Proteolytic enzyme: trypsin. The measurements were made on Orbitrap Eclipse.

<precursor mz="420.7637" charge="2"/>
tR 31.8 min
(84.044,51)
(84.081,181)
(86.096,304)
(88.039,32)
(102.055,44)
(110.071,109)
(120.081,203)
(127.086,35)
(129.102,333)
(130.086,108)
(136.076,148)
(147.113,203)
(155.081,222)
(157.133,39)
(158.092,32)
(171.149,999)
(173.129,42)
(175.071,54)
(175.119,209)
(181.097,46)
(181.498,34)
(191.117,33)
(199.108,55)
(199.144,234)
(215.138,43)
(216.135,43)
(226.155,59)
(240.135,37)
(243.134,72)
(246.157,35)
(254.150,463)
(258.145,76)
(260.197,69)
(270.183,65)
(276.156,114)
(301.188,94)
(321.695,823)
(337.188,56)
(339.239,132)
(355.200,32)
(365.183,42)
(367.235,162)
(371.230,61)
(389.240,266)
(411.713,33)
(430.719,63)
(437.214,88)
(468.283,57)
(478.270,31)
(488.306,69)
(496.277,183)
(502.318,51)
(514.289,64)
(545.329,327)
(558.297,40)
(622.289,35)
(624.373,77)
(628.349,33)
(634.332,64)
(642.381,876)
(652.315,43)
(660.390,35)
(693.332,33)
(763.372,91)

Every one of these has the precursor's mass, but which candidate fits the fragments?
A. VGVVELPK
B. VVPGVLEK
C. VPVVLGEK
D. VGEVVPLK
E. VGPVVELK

B.

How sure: very high
Peaks accounted for:
147.113: y1
276.156: y2
389.240: y3
488.306: y4
545.329: y5
642.381: y6
321.695: y6++
371.230: y7++
199.144: b2
129.102: y1-H2O
130.086: y1-NH3
258.145: y2-H2O
624.373: y6-H2O
171.149: a2
127.086: int(PG-CO)
155.081: int(PG)
215.138: int(LE-CO)
243.134: int(LE)
254.150: int(VPG)
270.183: int(GVL)
367.235: int(PGVL)
496.277: int(PGVLE)
84.044: E-H2O immonium
84.081: K-NH3 immonium
86.096: L/I immonium
102.055: E immonium